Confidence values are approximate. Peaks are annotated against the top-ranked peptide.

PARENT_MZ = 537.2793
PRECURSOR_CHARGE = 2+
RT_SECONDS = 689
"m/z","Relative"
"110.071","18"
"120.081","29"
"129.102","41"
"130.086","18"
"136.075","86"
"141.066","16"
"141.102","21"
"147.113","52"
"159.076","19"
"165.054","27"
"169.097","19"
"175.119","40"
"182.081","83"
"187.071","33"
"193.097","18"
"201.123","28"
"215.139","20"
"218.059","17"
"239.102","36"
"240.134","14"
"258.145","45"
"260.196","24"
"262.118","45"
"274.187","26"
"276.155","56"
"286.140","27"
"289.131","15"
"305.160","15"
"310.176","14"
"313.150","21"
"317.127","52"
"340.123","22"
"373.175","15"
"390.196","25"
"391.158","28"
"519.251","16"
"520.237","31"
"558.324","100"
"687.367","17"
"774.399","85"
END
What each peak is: 147.113 [y1 +K], 558.324 [y5], 687.367 [y6 +E], 774.399 [y7 +S], 187.071 [b2 +AD], 129.102 [y1-H2O], 130.086 [y1-NH3], 159.076 [a2], 313.150 [int. PSQ]
Likeliest peptide: ADISEPSQVK (99%)
Mods: none | Formula: C45H76N12O18 | Theoretical neutral mass: 1072.5401 Da | Precursor error: +3.7 ppm | Explained intensity: 29% | Bond coverage: 5 of 9 | Measured neutral mass: 1072.544 Da | Stretches of unproven order: A1-D2, P6-V9

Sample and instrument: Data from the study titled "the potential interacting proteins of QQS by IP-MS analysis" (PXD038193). organism=Arabidopsis thaliana. Sample conditions: material: anthers; time: flower stage 12-15; genotype: wild type; extract: anti-FLAG immunoprecipitation. Enzymatic digestion was performed using trypsin. Run on LTQ, fragmented with HCD.